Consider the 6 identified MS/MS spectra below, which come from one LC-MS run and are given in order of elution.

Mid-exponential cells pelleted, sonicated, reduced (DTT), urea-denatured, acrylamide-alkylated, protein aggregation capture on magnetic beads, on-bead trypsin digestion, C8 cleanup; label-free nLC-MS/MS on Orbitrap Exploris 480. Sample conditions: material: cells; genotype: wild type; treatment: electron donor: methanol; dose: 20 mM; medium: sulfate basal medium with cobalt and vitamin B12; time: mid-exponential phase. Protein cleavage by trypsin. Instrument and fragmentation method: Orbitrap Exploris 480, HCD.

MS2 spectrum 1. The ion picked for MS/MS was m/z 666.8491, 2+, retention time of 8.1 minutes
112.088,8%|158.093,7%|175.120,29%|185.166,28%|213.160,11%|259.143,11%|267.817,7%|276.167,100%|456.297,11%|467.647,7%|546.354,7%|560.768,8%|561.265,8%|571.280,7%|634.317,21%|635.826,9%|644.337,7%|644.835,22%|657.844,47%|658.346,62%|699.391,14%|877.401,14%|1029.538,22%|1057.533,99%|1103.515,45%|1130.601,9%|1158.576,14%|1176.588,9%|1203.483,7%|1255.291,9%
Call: VISRNETAGETR
Estimated probability: 90%
Formula: C53H93N19O21
Precursor mass error: +3.2 ppm
Intensity explained: 86%
Interpreted peaks:
  112.088 immonium R-NH3
  158.093 y1-NH3
  175.120 y1
  185.166 a2
  213.160 b2
  259.143 y2-NH3
  276.167 y2
  456.297 b4
  560.768 y10^2
  561.265 y10^2 13C
  571.280 b11-NH3^2
  634.317 y6
  657.844 precursor-H2O^2
  658.346 precursor-NH3^2
  699.391 b6
  877.401 y8
  1029.538 a10
  1057.533 b10
  1103.515 y10-NH3
  1158.576 b11

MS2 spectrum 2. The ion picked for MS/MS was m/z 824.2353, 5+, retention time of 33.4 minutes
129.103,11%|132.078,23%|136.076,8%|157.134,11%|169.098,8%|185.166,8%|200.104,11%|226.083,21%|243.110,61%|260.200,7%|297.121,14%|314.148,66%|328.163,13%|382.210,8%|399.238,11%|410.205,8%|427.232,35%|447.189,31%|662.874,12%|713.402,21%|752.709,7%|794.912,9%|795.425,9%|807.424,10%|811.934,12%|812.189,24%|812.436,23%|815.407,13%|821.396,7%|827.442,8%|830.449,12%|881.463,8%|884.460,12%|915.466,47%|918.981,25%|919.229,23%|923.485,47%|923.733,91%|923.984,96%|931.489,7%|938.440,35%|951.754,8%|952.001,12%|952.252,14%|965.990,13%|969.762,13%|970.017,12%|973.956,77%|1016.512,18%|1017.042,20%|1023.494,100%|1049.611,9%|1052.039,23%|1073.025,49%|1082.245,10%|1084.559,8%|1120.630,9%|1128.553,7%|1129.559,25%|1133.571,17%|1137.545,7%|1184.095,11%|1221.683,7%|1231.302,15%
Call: NQAIPAYDPRAVKGVGLTYATTPMGADHTAGYAVATNILK
Estimated probability: 90%
Formula: C183H290N50O56S
Precursor mass error: +7.2 ppm
Intensity explained: 31%
Interpreted peaks:
  129.103 y1-H2O
  136.076 immonium Y
  226.083 b2-NH3
  243.110 b2
  260.200 y2
  297.121 b3-NH3
  314.148 b3
  399.238 a4
  410.205 b4-NH3
  427.232 b4
  447.189 int PAYD
  915.466 y18^2
  965.990 y19^2
  1016.512 y20^2
  1049.611 y10
  1052.039 y21^2
  1082.245 y32^3
  1120.630 y11
  1133.571 y22^2
  1184.095 y23^2
  1221.683 y12

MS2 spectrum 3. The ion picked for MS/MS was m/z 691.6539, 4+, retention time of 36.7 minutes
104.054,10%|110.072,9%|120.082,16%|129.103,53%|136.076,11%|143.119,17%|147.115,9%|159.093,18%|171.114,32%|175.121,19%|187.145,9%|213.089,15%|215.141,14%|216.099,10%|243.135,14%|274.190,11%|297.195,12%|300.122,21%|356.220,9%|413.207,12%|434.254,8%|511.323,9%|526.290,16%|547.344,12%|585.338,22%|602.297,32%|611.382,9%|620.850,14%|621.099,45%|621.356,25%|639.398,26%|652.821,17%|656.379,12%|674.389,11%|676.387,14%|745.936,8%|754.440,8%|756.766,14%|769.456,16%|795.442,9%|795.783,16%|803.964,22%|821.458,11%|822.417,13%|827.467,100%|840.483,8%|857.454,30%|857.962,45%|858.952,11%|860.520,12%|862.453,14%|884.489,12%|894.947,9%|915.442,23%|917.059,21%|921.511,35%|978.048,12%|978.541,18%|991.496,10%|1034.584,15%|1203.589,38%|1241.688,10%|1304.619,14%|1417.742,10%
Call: IGIPDSILLKPAKLTPDEWEIMKR
Estimated probability: 90%
Formula: C127H211N31O35S
Precursor mass error: +16.6 ppm
Intensity explained: 55%
Interpreted peaks:
  104.054 immonium M
  143.119 a2
  159.093 immonium W
  171.114 b2
  175.121 y1
  187.145 int LT-CO
  213.089 int PD
  215.141 int LT
  297.195 int KPA
  300.122 int PDS
  413.207 int IPDS
  434.254 y3
  511.323 int PAKLT
  526.290 int PDSIL
  547.344 y4
  602.297 y9^2
  620.850 y21^4
  652.821 y10^2
  676.387 y5
  756.766 y19^3
  827.467 y21^3
  857.454 y14^2
  857.962 y14^2 13C
  862.453 y6
  921.511 y15^2
  978.048 y16^2
  991.496 y7
  1034.584 y17^2
  1203.589 y9
  1304.619 y10
  1417.742 y11
Apparently also in the isolation window: LELIVAREPTLALAPVDVR, 3+, precursor 692.42. Ions: b2 243.135, y2 274.190, b3 356.220, y5 585.338, y6 656.379, y7 769.456

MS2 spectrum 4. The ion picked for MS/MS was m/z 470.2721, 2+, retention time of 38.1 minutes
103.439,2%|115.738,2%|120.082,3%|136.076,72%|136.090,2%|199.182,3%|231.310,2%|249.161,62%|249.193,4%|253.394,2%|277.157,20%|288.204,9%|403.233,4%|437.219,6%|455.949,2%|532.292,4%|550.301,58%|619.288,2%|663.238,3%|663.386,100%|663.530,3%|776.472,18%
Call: YLLFDRI
Estimated probability: 99%
Formula: C46H70N10O11
Precursor mass error: +7.5 ppm
Intensity explained: 92%
Interpreted peaks:
  120.082 immonium F
  136.076 immonium Y
  249.161 a2
  277.157 b2
  288.204 y2
  403.233 y3
  532.292 y4-H2O
  550.301 y4
  663.386 y5
  776.472 y6

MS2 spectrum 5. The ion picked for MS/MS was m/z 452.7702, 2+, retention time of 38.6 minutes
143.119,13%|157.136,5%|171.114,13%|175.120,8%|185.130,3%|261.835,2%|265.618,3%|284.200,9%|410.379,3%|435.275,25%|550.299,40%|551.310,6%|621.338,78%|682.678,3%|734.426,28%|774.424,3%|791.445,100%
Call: LGLADFIR
Estimated probability: 99%
Formula: C42H69N11O11
Precursor mass error: +8.9 ppm
Intensity explained: 95%
Interpreted peaks:
  143.119 a2
  157.136 int LA-CO
  171.114 b2
  175.120 y1
  185.130 int LA
  284.200 b3
  435.275 y3
  550.299 y4
  621.338 y5
  734.426 y6
  774.424 y7-NH3
  791.445 y7

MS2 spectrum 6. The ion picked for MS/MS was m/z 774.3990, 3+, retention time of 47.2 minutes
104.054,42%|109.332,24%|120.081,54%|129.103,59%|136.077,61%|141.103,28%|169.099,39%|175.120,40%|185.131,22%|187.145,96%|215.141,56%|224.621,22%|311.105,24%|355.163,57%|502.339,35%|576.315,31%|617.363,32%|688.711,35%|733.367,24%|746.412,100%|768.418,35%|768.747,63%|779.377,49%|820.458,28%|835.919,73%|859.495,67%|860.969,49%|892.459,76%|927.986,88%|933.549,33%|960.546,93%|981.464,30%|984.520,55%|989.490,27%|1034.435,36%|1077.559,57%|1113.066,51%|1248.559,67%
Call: TIIEDHFDYNLTLEDLLTR
Estimated probability: 99%
Formula: C104H161N25O35
Precursor mass error: +7.1 ppm
Intensity explained: 38%
Interpreted peaks:
  120.081 immonium F
  136.077 immonium Y
  175.120 y1
  187.145 a2
  215.141 b2
  502.339 y4
  617.363 y5
  746.412 y6
  859.495 y7
  960.546 y8
  1248.559 b10